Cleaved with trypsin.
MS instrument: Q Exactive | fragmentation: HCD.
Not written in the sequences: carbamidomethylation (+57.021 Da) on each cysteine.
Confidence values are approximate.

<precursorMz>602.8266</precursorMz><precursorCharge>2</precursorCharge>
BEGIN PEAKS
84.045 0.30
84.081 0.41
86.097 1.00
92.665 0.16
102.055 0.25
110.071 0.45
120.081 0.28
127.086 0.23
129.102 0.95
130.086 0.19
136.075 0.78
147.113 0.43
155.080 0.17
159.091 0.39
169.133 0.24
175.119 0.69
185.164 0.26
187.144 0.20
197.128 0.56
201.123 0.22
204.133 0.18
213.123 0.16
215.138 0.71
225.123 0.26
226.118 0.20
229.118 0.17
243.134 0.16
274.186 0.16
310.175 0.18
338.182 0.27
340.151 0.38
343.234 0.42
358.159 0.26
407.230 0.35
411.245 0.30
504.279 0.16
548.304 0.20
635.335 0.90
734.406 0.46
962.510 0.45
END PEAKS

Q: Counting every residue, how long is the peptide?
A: 10 residues in total.

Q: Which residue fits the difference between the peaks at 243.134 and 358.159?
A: Gap: 115.025 | Match: aspartate (D) | Residue mass: 115.027

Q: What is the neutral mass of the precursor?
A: 1203.639 Da, obtained as 2 × (m/z − 1.00728).

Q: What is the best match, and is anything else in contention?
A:
1. ELDLVSHHVR, high, 99%

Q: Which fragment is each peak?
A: y1 at 175.119, y2 at 274.186, y3 at 411.245, y4 at 548.304, y5 at 635.335, y6 at 734.406, y8 at 962.510, b2 at 243.134, b3 at 358.159, b2-18 at 225.123, b3-18 at 340.151, a1 at 102.055, a2 at 215.138, internal LD-28 at 201.123, internal LD at 229.118, E-18 immonium at 84.045, L/I immonium at 86.097, H immonium at 110.071

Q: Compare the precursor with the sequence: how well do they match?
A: Using the theoretical m/z of 602.8253, one obtains an error of +2.2 ppm.